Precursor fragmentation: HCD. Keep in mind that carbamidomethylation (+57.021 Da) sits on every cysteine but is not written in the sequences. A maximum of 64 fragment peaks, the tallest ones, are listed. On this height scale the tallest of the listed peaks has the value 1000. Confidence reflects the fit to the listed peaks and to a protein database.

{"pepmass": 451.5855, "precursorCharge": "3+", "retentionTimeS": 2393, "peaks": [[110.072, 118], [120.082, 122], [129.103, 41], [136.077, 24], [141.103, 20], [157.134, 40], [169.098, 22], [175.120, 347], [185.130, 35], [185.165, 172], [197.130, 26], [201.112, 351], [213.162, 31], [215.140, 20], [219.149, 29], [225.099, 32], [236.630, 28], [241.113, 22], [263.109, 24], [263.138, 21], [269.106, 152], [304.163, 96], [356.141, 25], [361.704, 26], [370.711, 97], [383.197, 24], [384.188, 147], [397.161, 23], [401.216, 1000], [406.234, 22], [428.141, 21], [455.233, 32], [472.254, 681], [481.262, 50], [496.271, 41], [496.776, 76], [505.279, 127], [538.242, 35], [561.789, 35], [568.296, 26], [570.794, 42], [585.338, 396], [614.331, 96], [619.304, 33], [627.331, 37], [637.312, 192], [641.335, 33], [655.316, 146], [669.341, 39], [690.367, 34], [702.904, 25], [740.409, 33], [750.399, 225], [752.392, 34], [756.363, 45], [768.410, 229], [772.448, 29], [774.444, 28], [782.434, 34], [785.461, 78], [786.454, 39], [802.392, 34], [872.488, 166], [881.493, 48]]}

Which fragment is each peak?
* 110.07 = H immonium
* 141.10 = int(AP-CO)
* 157.13 = int(LA-CO)
* 169.10 = int(AP)
* 175.12 = y(1)
* 185.13 = int(LA)
* 185.17 = a(2)
* 201.11 = y(3)²⁺
* 213.16 = b(2)
* 225.10 = int(HS)
* 236.63 = y(4)²⁺
* 241.11 = int(MH-CO)
* 269.11 = int(MH)
* 304.16 = y(2)
* 356.14 = int(MHS)
* 384.19 = y(3)-NH3
* 401.22 = y(3)
* 455.23 = y(4)-NH3
* 472.25 = y(4)
* 481.26 = b(4)
* 496.27 = y(9)-H2O²⁺
* 505.28 = y(9)²⁺
* 561.79 = y(10)-H2O²⁺
* 568.30 = b(5)
* 570.79 = y(10)²⁺
* 585.34 = y(5)
* 627.33 = y(11)²⁺
* 637.31 = b(6)-H2O
* 655.32 = b(6)
* 750.40 = b(7)-H2O
* 768.41 = b(7)
* 785.46 = y(7)
* 872.49 = y(8)
* 881.49 = b(8)

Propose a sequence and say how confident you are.
VLMHSSILAPER
ID confidence: confident, 99%